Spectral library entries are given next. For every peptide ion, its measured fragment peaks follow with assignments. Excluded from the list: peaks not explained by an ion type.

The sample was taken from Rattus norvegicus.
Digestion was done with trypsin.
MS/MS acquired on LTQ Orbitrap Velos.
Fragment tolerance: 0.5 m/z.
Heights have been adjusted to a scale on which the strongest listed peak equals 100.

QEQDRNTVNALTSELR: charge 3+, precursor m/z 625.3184
288.1 | 12% y2+
452.3 | 22% y8++
504.4 | 14% y4+
543.6 | 26% b9++ or y10-H2O++
552.4 | 23% y10++
570.1 | 100% b10-H2O++
579.1 | 14% b10++
605.4 | 94% y5+
606.5 | 18% y5+ iso1
686.2 | 20% b12++
718.5 | 26% y6+
743.3 | 11% a6+
785.2 | 54% b14-H2O++
789.4 | 64% y7+
809.3 | 50% y14++
850.5 | 14% b15++
903.6 | 66% y8+
904.6 | 33% y8+ iso1
1103.9 | 11% y10+
Assignment confidence: confident

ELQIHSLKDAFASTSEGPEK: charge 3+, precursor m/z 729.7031
568.3 | 19% b10++
642.0 | 40% b11++
646.3 | 45% y6+
647.4 | 22% y6+ iso1
677.6 | 80% b12++
747.4 | 36% y7+
815.0 | 52% b15++
834.4 | 100% y8+
835.5 | 44% y8+ iso1
879.6 | 59% b16++
905.4 | 62% y9+
909.3 | 50% y17++
973.0 | 37% y18++
1029.5 | 16% y19++
1052.6 | 29% y10+
Assignment confidence: confident

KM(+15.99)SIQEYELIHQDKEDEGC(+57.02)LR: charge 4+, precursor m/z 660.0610
505.3 | 16% y4+
581.5 | 31% y14+++ or b14-H2O+++
630.6 | 21% b15+++
634.4 | 28% y5+
678.8 | 17% y16+++
694.1 | 67% y11++
715.3 | 16% b6-H2O+
721.5 | 23% y17+++
733.3 | 10% b6+
749.4 | 19% y6+
750.7 | 67% y12++
837.4 | 100% y20+++
871.8 | 41% y14++ or b14-H2O++
896.4 | 7% b7+
1017.5 | 14% y16++
Assignment confidence: confident